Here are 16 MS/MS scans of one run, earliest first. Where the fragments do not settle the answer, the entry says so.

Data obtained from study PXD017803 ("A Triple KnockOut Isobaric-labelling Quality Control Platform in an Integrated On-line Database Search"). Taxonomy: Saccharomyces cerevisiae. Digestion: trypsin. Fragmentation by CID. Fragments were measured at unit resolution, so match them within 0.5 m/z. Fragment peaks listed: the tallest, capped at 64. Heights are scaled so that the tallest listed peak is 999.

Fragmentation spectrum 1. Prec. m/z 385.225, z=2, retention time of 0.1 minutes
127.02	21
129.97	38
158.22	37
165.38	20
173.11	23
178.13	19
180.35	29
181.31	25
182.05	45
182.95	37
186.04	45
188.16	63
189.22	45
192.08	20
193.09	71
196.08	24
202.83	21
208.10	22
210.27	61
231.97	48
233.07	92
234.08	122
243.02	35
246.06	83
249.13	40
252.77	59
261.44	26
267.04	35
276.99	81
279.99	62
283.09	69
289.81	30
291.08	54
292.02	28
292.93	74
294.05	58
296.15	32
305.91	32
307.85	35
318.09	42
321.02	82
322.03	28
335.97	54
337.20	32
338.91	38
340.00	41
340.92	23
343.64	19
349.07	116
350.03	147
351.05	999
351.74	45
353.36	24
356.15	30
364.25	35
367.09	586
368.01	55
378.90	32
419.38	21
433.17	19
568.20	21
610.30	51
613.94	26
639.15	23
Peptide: unknown

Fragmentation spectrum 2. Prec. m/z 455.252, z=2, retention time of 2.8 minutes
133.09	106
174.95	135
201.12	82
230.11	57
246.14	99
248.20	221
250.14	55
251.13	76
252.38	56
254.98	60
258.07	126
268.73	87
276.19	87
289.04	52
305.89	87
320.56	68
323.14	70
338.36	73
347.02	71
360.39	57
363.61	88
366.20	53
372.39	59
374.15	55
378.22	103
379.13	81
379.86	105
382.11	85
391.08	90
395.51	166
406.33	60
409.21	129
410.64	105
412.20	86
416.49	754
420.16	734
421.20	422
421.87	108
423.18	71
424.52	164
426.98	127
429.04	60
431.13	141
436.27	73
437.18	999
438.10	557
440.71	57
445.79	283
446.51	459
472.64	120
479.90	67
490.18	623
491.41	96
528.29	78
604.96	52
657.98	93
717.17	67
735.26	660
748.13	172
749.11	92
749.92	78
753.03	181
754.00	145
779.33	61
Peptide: no confident match

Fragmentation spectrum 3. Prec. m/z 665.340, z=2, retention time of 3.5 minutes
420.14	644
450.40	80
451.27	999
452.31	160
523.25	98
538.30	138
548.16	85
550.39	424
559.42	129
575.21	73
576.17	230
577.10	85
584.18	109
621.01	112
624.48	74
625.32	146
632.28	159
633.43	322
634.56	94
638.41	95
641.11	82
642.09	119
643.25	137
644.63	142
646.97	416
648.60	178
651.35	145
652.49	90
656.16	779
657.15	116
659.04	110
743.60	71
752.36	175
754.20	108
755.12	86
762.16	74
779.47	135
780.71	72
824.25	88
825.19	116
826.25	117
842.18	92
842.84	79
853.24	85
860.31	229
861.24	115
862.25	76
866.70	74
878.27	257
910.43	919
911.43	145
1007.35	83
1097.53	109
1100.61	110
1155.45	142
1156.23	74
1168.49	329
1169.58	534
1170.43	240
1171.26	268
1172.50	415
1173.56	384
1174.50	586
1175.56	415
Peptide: (+304.21)-DGVSYSNQR, tentative, 55%; or something unlisted, tentative, 45%
Fragment assignments: b1+ = 420.14, a3+ = 548.16, b3+ = 576.17, b3+ isotope = 577.10, prec-H2O++ = 656.16, y6+ = 754.20, b5+ = 826.25, y7+ = 853.24, y8+ = 910.43, y8+ isotope = 911.43, b8+ = 1155.45

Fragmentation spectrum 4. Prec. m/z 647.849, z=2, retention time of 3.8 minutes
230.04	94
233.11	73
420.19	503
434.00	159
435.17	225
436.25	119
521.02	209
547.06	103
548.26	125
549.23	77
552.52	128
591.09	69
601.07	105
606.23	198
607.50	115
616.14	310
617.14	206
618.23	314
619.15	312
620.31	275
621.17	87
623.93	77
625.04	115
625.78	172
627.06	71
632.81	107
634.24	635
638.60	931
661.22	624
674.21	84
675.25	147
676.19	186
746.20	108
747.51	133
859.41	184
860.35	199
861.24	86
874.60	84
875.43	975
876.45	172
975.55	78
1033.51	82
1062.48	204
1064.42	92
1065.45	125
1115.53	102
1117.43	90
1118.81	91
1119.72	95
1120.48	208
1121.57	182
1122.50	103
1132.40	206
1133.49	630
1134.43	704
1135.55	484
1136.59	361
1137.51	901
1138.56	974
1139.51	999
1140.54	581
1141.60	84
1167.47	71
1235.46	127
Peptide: (+304.21)-DTIPSSQSR, tentative, 50%; or something unlisted, tentative, 50%
Fragment assignments: b1+ = 420.19, a3+ = 606.23, b3+ = 634.24, prec-H2O++ = 638.60, y6+ = 661.22, y8+ = 875.43, y8+ isotope = 876.45, b7+ = 1033.51, b8+ = 1120.48, b8+ isotope = 1121.57

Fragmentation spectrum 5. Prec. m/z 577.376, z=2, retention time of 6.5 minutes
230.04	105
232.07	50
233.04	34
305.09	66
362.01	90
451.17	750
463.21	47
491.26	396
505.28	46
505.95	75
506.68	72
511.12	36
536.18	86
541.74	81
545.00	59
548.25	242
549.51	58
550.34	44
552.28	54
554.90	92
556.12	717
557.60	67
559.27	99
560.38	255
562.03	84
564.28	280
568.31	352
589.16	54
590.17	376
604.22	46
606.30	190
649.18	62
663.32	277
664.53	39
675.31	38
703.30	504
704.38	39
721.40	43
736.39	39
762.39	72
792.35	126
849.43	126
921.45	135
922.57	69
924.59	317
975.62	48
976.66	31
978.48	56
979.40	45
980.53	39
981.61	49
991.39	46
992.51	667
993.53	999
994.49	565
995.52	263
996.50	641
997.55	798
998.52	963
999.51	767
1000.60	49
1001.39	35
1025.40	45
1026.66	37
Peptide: unassigned

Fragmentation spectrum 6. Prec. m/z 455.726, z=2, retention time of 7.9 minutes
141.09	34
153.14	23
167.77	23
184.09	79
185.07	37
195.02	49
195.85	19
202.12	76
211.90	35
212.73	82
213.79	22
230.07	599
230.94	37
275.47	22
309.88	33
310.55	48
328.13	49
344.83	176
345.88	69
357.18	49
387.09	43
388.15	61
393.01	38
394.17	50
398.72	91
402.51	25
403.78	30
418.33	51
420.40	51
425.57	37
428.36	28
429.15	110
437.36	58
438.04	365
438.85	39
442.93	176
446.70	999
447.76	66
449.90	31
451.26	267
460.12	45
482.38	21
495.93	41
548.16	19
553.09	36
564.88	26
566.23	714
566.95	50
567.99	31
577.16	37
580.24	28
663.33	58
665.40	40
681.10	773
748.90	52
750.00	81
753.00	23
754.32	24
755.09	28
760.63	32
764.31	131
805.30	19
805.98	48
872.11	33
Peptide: no confident match

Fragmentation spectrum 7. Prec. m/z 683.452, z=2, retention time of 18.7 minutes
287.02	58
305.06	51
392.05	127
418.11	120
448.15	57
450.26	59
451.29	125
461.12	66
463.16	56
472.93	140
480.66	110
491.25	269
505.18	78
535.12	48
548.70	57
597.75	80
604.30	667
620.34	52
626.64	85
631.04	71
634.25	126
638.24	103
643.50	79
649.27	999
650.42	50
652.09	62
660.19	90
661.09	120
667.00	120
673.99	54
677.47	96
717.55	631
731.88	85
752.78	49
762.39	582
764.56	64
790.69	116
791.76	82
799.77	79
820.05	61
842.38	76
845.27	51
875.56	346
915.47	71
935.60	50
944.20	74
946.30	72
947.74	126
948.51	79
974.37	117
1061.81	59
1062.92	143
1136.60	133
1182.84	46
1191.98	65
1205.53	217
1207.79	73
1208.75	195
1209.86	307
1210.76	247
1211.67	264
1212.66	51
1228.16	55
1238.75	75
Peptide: (+304.21)-SVILPTK(+304.21), leaning, 80%; or something unlisted, doubtful, 20%
Fragment assignments: b1+ = 392.05, y1+ = 451.29, a2+ = 463.16, b2+ = 491.25, b3+ = 604.30, y3+ = 649.27, y3+ isotope = 650.42, b4+ = 717.55, y4+ = 762.39, y5+ = 875.56, b6+ = 915.47, y6+ = 974.37

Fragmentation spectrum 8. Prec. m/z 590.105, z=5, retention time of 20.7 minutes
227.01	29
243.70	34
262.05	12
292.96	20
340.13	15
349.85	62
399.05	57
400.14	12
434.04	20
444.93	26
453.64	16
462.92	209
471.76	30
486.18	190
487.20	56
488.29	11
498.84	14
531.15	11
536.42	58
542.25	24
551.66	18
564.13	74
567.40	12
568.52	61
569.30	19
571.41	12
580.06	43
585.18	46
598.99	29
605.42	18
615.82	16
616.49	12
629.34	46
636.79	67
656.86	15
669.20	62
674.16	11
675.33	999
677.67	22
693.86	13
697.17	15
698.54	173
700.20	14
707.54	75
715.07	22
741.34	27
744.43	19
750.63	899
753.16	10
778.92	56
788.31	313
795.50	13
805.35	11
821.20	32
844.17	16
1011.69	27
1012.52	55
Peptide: no confident match

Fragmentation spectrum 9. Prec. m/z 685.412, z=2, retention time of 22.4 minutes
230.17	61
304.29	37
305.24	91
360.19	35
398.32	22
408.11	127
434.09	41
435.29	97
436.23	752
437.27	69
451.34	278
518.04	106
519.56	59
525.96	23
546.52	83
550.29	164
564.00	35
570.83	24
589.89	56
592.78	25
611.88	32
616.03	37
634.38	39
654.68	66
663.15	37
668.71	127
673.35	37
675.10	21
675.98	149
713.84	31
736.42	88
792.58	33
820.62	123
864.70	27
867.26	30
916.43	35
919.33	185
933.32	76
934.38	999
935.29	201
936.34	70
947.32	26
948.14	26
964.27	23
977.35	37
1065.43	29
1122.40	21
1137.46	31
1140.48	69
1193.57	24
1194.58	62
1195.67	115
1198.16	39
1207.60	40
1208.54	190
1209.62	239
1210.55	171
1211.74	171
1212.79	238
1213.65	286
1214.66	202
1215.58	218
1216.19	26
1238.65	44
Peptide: unknown

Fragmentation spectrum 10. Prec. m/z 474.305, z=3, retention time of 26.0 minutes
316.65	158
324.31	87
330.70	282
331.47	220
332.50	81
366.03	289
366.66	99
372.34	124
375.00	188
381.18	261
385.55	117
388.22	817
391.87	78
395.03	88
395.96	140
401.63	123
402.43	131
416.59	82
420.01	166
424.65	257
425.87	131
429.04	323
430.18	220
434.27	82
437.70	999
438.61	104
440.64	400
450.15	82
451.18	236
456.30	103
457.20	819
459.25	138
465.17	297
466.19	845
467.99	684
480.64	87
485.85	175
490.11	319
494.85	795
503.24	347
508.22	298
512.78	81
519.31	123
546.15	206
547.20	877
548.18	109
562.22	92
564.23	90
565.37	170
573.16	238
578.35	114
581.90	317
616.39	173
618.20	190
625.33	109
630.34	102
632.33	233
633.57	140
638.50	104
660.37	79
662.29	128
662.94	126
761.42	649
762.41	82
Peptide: (+304.21)-QDVIPLK(+304.21), leaning, 65%; or something unlisted, doubtful, 35%
Fragment assignments: y4++ = 388.22, y5++ = 437.70, y1+ = 451.18, b6++ or y6-H2O++ = 485.85, y6++ = 494.85

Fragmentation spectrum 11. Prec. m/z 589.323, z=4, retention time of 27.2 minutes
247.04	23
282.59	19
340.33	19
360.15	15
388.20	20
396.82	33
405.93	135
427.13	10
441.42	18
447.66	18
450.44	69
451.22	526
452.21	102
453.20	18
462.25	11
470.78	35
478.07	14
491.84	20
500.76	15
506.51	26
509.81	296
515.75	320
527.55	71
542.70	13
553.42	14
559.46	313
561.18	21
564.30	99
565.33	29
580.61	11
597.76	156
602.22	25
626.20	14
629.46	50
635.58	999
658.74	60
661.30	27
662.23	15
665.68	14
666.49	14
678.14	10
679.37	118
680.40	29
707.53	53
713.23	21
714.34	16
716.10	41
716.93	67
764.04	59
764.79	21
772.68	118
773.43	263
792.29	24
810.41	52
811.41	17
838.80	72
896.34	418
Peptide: none found

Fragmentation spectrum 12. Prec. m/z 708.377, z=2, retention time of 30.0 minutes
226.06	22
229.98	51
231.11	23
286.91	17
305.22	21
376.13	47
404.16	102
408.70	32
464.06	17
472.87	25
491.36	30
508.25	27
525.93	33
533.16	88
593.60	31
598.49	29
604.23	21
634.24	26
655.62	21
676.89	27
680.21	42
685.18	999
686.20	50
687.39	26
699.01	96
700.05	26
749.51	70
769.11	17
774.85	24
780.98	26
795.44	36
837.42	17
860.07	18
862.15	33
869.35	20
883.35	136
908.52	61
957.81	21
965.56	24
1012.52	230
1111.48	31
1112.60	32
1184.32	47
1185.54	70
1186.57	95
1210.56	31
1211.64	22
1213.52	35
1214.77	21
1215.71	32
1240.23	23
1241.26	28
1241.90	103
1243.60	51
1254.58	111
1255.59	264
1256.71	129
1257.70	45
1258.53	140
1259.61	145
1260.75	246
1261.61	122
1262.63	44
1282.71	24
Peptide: unassigned

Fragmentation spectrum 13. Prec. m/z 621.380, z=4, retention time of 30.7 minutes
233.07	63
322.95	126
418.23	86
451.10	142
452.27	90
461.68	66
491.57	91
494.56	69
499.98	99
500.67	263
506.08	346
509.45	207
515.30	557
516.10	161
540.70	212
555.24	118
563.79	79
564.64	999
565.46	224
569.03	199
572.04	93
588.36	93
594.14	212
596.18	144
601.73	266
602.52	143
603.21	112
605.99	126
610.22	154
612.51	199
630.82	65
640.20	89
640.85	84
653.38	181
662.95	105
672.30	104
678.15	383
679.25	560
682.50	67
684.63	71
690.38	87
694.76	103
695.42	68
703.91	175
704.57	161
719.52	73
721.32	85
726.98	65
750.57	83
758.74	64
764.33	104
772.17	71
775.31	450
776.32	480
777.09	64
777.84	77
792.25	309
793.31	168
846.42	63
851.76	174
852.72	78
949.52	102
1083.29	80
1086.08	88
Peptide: no peptide assigned

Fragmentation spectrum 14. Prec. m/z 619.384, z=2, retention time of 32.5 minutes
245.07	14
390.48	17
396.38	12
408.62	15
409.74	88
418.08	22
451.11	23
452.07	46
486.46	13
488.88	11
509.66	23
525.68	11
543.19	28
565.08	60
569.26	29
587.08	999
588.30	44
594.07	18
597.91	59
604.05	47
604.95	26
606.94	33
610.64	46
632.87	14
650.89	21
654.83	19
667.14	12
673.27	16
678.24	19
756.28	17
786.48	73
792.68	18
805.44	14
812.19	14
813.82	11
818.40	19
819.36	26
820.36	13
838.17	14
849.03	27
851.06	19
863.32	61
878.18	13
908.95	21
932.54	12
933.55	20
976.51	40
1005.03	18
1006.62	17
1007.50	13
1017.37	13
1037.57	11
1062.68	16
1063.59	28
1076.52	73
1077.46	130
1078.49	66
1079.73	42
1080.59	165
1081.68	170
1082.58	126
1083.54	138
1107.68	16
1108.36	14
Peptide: (+304.21)-FILNALSR, fairly confident, 90%
Modifications: an iTRAQ 8-plex tag on the N-terminus
Calculated mass: 1236.7497 Da
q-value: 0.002
Fragment assignments: b1+ = 452.07, y5-NH3+ = 543.19, b2+ = 565.08, y7+ = 786.48, b5+ = 863.32, b6+ = 976.51, b7+ = 1063.59

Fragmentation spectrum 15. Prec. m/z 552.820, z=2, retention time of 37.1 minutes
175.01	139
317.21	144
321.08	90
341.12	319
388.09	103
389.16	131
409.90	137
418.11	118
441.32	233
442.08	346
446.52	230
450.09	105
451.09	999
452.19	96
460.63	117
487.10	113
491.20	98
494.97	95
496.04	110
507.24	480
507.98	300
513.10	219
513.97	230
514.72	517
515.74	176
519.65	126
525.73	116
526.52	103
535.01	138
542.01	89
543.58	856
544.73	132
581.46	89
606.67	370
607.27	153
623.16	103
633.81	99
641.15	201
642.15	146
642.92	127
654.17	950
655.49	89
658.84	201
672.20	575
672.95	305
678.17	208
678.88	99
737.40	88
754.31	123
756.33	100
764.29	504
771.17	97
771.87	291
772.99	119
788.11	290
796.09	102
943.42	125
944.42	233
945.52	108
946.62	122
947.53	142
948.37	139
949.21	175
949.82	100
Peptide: unassigned

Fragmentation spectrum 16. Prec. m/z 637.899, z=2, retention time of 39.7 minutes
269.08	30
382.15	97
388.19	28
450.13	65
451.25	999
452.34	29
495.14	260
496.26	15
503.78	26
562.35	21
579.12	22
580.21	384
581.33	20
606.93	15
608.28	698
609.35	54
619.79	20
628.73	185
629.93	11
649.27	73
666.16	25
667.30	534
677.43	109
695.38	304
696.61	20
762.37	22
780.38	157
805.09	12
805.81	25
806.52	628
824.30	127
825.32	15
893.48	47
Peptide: none found